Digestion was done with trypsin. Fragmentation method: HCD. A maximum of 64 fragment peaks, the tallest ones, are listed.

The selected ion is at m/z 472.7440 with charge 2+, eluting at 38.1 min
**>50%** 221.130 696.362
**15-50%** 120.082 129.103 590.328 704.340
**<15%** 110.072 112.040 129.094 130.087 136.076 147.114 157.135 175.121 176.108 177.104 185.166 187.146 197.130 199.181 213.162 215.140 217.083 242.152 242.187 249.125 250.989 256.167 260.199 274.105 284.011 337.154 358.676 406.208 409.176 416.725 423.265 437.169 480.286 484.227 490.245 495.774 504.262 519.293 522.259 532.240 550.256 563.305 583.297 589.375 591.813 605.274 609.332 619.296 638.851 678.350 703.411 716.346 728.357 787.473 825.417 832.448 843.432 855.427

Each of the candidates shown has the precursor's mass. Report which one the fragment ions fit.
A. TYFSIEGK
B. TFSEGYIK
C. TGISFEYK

B, peptide TFSEGYIK. The counts of b and y ions that match are 2 for A, 8 for B and 2 for C.

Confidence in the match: firm
Peak identities: y1 = 147.114; y2 = 260.199; y3 = 423.265; y4 = 480.286; y5 = 609.332; y6 = 696.362; y7 = 843.432; b2 = 249.125; y1-H2O = 129.103; y1-NH3 = 130.087; y2-H2O = 242.187; y6-H2O = 678.350; y7-H2O = 825.417; a2 = 221.130; int. SE = 217.083; int. SEG = 274.105; int. SEGY = 437.169; Imm-F = 120.082; Imm-Y = 136.076